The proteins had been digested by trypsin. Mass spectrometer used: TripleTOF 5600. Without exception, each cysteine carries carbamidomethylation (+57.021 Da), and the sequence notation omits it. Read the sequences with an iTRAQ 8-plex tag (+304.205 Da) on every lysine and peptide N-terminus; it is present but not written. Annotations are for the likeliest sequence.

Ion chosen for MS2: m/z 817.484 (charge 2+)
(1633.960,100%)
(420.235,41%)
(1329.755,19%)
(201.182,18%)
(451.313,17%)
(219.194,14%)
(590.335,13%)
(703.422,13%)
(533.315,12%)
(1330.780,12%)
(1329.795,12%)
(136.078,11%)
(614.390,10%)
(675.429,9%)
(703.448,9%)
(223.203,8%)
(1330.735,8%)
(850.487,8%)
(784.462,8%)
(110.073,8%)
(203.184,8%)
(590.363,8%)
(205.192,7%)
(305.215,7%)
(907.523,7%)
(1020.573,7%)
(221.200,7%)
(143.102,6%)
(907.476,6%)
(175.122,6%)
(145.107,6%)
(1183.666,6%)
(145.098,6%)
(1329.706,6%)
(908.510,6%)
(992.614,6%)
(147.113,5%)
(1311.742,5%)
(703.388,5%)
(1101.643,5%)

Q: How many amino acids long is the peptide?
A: 9 residues long.

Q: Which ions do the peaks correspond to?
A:
mz,ion
451.313,y1 +K
614.390,y2 +Y
784.462,y4 +GL
1101.643,y7 +GLF
420.235,b1 +D
533.315,b2 +L
590.335,b3 +G
703.422,b4 +L
850.487,b5 +F
907.523,b6 +G
1020.573,b7 +L
1183.666,b8 +Y
675.429,a4
1633.960,parent
136.078,imm(Y)

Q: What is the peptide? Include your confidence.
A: DLGLFGLYK (prob. 0.99)